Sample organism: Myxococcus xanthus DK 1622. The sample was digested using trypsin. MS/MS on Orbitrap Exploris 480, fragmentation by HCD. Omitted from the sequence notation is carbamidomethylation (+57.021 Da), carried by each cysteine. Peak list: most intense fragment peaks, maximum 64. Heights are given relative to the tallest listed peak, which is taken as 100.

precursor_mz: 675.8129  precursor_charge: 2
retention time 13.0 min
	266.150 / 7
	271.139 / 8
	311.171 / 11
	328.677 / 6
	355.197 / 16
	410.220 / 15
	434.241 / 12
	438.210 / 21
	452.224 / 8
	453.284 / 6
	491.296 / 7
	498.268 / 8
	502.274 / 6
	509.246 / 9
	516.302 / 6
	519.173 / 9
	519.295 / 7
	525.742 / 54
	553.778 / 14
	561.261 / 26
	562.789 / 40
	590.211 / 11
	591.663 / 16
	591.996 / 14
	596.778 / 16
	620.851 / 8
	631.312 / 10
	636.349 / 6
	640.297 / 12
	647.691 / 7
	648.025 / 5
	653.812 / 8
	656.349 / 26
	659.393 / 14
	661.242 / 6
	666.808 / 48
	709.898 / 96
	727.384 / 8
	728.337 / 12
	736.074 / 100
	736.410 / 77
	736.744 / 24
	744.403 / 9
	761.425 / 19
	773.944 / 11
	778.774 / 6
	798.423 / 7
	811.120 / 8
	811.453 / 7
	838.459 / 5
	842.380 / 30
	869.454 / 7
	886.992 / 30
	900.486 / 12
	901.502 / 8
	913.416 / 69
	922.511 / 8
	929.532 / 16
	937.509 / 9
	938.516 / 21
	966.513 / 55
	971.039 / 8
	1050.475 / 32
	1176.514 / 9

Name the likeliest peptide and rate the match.
ASAAHANFENYR
Match confidence: secure, 99%
Could also be: none close

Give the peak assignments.
913.416 = y7 | 525.742 = y8^2 | 666.808 = p-18^2 | 1050.475 = y8 | 842.380 = y6 | 561.261 = y9^2 | 438.210 = b5 | 596.778 = y10^2 | 640.297 = y11^2 | 728.337 = y5 | 509.246 = b6 | 1176.514 = b11 | 452.224 = y3

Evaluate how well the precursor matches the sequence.
By calculation the m/z is 675.8129, which means an error of 0.0 ppm.

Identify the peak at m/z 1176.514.
The annotation at m/z 1176.514 is b11, which stands for the first 11 residues (ASAAHANFENY), charge 1+.